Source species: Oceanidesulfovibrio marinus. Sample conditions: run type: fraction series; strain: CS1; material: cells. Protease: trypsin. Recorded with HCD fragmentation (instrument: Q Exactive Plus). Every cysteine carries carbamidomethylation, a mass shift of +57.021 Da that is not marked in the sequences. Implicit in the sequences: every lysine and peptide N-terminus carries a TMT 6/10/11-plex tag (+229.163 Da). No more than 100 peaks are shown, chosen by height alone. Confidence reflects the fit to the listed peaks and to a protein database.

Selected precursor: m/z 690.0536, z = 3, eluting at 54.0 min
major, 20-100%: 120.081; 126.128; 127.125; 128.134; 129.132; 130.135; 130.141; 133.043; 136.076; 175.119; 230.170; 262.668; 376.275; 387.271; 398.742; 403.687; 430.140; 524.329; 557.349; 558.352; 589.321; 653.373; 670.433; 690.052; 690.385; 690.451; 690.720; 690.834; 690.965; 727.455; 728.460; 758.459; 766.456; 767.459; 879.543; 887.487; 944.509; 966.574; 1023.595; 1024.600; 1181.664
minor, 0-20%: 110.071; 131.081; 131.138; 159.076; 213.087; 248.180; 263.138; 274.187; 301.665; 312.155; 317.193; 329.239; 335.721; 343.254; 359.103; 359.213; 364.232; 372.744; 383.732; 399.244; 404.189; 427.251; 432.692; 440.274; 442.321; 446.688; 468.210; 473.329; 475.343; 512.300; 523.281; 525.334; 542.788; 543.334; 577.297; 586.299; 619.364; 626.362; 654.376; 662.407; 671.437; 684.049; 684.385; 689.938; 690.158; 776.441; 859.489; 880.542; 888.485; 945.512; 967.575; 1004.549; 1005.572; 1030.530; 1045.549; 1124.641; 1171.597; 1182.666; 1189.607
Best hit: VLDLGCGTGSLLEHLVR (prob. 99%)
Formula: C87[13C]4H155N24[15N]O27S
Precursor error: +1.9 ppm
Explained intensity: 67%
Cleavages seen: 16 of 16
Taxon: Oceanidesulfovibrio marinus
Observed mass: 2067.139 Da
Residues whose order the peaks leave open: none
Identified fragments:
175.119,y1
274.187,y2
387.271,y3
524.329,y4
262.668,y4(2+)
653.373,y5
766.456,y6
383.732,y6(2+)
879.543,y7
440.274,y7(2+)
966.574,y8
1023.595,y9
512.300,y9(2+)
1124.641,y10
1181.664,y11
329.239,b1
442.321,b2
557.349,b3
670.433,b4
727.455,b5
887.487,b6
944.509,b7
1045.549,b8
1189.607,b10
1171.597,b10-18
859.489,a6
684.049,precursor-18(3+)
690.052,precursor(3+)
131.081,internal GT-28
159.076,internal GT
110.071,immonium H
133.043,immonium C(cam)
230.170,whole tag
126.128,reporter
127.125,reporter
128.134,reporter
129.132,reporter
130.135,reporter
130.141,reporter
131.138,reporter
525.334,y4 M+1
558.352,b3 M+1
654.376,y5 M+1
671.437,b4 M+1
684.385,precursor-18(3+) M+1
690.385,precursor(3+) M+1
690.720,precursor(3+) M+2
728.460,b5 M+1
767.459,y6 M+1
880.542,y7 M+1
888.485,b6 M+1
945.512,b7 M+1
967.575,y8 M+1
1024.600,y9 M+1
1182.666,y11 M+1